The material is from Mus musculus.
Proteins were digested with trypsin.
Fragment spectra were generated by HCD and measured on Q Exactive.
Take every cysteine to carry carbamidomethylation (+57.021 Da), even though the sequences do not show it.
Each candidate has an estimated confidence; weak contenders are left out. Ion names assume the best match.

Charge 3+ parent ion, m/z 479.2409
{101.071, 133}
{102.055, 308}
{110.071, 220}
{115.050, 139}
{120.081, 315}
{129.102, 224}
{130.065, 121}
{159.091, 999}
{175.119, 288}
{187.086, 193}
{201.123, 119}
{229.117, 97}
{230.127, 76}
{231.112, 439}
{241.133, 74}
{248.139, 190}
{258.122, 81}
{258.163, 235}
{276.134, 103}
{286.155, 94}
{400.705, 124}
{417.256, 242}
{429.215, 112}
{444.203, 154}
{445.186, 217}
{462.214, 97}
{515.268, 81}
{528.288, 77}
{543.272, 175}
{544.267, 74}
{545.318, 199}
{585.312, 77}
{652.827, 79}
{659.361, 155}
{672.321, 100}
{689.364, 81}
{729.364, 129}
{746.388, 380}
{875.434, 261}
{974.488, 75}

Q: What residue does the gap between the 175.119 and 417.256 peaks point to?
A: Between the peaks lies a gap of 242.137, matching lysine (K) with a diglycine remnant of ubiquitin, for which the residue mass is 242.138.

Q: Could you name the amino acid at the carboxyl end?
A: Arginine (R).

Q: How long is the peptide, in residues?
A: A total of 10 residues.

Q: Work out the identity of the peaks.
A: 101.071: a1; 102.055: Imm-E; 120.081: Imm-F; 159.091: Imm-W; 175.119: y1; 201.123: internal-VE-CO; 229.117: internal-VE; 248.139: a2; 258.122: b2-H2O; 276.134: b2; 286.155: internal-WV; 417.256: y2; 429.215: y6-H2O++; 444.203: b3-H2O; 445.186: b3-NH3; 462.214: b3; 528.288: y3-NH3; 543.272: b4-H2O; 545.318: y3; 659.361: y4; 672.321: b5-H2O; 729.364: y5-NH3; 746.388: y5; 875.434: y6; 974.488: y7

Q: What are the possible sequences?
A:
- QFWVESNQK[+114.0429]R, 99%